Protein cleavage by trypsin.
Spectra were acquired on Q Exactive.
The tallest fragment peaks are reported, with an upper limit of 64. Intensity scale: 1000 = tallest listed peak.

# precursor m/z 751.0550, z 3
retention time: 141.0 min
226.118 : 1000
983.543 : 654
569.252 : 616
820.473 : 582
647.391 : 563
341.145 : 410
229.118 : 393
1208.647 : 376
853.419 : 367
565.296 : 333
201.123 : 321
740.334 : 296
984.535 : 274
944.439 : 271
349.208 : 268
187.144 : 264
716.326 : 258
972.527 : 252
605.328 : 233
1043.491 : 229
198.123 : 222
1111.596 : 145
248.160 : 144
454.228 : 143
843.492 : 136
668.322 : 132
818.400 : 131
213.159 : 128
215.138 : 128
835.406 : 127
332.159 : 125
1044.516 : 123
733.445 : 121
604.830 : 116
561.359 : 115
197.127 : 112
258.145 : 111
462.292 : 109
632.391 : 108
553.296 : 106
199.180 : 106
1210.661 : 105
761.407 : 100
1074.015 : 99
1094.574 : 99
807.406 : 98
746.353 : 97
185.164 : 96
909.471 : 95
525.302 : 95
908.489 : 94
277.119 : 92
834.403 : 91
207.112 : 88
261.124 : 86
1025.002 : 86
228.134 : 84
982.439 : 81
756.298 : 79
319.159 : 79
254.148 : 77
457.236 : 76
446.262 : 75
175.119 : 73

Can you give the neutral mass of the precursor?
2250.143 Da, found by subtracting 1.00728 from the m/z and multiplying the difference by 3.

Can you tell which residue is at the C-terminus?
K = lysine.

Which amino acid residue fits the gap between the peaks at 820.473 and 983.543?
The distance between the peaks is 163.070, which fits the residue mass of tyrosine (Y), 163.063.

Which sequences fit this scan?
VEFPQDLDVPQYSTAVITTK, probability 99%

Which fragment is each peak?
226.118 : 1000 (?)
983.543 : 654 (y9)
569.252 : 616 (int. PQDLD)
820.473 : 582 (y8)
647.391 : 563 (?)
341.145 : 410 (int. PQD)
229.118 : 393 (b2)
1208.647 : 376 (y11)
853.419 : 367 (?)
565.296 : 333 (?)
201.123 : 321 (a2)
740.334 : 296 (?)
984.535 : 274 (?)
944.439 : 271 (b8)
349.208 : 268 (y3)
187.144 : 264 (?)
716.326 : 258 (b6)
972.527 : 252 (?)
605.328 : 233 (?)
1043.491 : 229 (b9)
198.123 : 222 (?)
1111.596 : 145 (y10)
248.160 : 144 (y2)
454.228 : 143 (int. PQDL)
843.492 : 136 (?)
668.322 : 132 (int. PQDLDV)
818.400 : 131 (?)
213.159 : 128 (?)
215.138 : 128 (?)
835.406 : 127 (?)
332.159 : 125 (?)
1044.516 : 123 (?)
733.445 : 121 (y7)
604.830 : 116 (y11 2+)
561.359 : 115 (y5)
197.127 : 112 (?)
258.145 : 111 (?)
462.292 : 109 (y4)
632.391 : 108 (y6)
553.296 : 106 (?)
199.180 : 106 (?)
1210.661 : 105 (?)
761.407 : 100 (?)
1074.015 : 99 (?)
1094.574 : 99 (y10-NH3)
807.406 : 98 (?)
746.353 : 97 (?)
185.164 : 96 (?)
909.471 : 95 (?)
525.302 : 95 (?)
908.489 : 94 (?)
277.119 : 92 (?)
834.403 : 91 (?)
207.112 : 88 (?)
261.124 : 86 (?)
1025.002 : 86 (?)
228.134 : 84 (?)
982.439 : 81 (?)
756.298 : 79 (?)
319.159 : 79 (?)
254.148 : 77 (?)
457.236 : 76 (?)
446.262 : 75 (?)
175.119 : 73 (?)

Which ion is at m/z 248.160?
The peak at m/z 248.160 is assigned to y2, which represents the last 2 residues (TK), charge 1+.